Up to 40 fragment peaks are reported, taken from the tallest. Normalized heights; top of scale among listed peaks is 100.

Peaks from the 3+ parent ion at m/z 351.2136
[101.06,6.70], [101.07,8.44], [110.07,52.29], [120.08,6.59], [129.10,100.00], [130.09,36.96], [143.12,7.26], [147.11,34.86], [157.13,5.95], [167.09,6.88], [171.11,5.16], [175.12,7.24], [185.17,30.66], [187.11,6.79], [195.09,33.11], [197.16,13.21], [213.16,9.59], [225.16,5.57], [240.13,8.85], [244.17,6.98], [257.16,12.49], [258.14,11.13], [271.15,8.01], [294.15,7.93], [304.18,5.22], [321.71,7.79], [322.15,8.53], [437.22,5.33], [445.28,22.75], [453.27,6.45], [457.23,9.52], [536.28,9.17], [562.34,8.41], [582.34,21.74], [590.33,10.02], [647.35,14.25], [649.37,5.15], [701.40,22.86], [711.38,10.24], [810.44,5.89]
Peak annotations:
- y_1, 147.11
- y_4, 445.28
- y_5, 582.34
- y_6, 711.38
- y_7, 810.44
- b_5++, 304.18
- b_8++, 453.27
- y_1-H2O, 129.10
- y_1-NH3, 130.09
- y_2-NH3, 258.14
- b_2-NH3, 225.16
- b_5-NH3, 590.33
- b_6-NH3, 647.35
- internal EHGL, 437.22
- immonium Q, 101.07
- immonium H, 110.07
Peptide: KLVEHGLQK
Estimated confidence: 99%
Mods: none
Theoretical neutral mass: 1050.6186 Da
Share of listed intensity explained: 58%
Bonds covered: 5 of 8
Source protein: Surfactin synthase subunit 2 (srfAB, Q04747)
Species: Bacillus subtilis
Neutral mass: 1050.619 Da
Residues whose order the peaks leave open: K1-L2, G6-Q8

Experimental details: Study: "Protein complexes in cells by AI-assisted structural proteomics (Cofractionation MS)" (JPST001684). Sample organism: Bacillus subtilis subsp. subtilis str. 168. The sample: strain: 168. Cleavage enzyme: trypsin. The mass spectrometer used for acquisition was Q Exactive.